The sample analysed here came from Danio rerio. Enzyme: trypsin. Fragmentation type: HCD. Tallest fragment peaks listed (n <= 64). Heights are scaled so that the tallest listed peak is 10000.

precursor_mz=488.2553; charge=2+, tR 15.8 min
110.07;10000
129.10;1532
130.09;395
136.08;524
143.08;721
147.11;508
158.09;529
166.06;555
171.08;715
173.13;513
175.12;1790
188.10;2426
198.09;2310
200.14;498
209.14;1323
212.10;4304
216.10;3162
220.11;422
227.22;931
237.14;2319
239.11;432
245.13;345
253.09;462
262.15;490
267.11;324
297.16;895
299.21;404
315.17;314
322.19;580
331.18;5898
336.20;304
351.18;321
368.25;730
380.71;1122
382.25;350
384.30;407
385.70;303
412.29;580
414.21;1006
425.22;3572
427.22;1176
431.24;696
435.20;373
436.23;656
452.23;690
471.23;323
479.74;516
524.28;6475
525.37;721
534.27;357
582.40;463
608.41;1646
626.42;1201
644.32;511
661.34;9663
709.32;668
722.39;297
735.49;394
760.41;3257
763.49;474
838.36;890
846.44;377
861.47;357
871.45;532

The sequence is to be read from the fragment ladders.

For the precursor at m/z 488.2553 in charge state 2+, the neutral mass is 974.496 Da.

y ladder as read from the C-terminus, with water plus a proton (19.018) as the base:
y1 175.12: +156.10 = R
y2 262.15: +87.03 = S
y3 425.22: +163.07 = Y
y4 524.28: +99.06 = V
y5 661.34: +137.06 = H
y6 760.41: +99.07 = V
y7 861.47: +101.06 = T
Remainder from the last y ion to MH+: 114.03 = N

b series | from N-terminus | start H+ (1.007):
b2 216.10: +215.09 = a gap, perhaps N + T, or Q + S
b3 315.17: +99.07 = V
b4 452.23: +137.06 = H

matched_peptide = NTVHVYSR; calculated_mass = 974.493 Da.

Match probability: 99%
Explained peaks: 175.12 (y1), 262.15 (y2), 425.22 (y3), 524.28 (y4), 661.34 (y5), 331.18 (y5(2+)), 760.41 (y6), 380.71 (y6(2+)), 861.47 (y7), 431.24 (y7(2+)), 216.10 (b2), 315.17 (b3), 452.23 (b4), 158.09 (y1-NH3), 245.13 (y2-NH3), 644.32 (y5-NH3), 198.09 (b2-H2O), 297.16 (b3-H2O), 435.20 (b4-NH3), 534.27 (b5-NH3), 188.10 (a2), 479.74 (prec-NH3(2+)), 209.14 (internal VH-CO), 237.14 (internal VH), 336.20 (internal VHV), 110.07 (H immonium), 136.08 (Y immonium)